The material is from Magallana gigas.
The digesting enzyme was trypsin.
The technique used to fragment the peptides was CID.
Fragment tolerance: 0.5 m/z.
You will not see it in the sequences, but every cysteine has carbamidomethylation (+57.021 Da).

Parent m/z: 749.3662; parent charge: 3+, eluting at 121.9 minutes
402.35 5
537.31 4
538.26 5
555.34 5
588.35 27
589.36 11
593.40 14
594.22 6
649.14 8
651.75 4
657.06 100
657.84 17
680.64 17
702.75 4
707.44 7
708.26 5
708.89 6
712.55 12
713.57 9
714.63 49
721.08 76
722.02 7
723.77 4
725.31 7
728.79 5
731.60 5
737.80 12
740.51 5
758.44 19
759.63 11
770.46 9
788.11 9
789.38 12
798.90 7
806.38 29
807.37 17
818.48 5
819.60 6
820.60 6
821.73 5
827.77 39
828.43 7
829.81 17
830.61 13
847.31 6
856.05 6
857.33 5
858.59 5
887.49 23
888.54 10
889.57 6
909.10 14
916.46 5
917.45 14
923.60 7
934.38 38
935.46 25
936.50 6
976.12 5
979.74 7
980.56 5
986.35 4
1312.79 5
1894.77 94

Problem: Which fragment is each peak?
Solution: {"402.35": "y3", "588.35": "y4", "758.44": "y6", "887.49": "y7", "1312.79": "y11", "657.06": "y11++", "721.08": "y12++", "770.46": "y13++", "827.77": "y14++", "909.10": "y15++", "593.40": "b6", "707.44": "b7", "806.38": "b8", "934.38": "b9", "680.64": "b13++", "829.81": "b16++", "740.51": "y6-H2O", "818.48": "y14-H2O++", "789.38": "b8-NH3", "916.46": "b9-H2O", "917.45": "b9-NH3", "589.36": "y4 iso1", "594.22": "b6 iso1", "759.63": "y6 iso1", "807.37": "b8 iso1", "888.54": "y7 iso1", "935.46": "b9 iso1"}

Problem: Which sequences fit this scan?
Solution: AADTAYNVQPDNVEGIWNLR (0.99)

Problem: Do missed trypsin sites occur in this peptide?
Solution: The peptide contains none.

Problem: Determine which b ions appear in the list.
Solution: b6, b7, b8, b9, b13 and b16.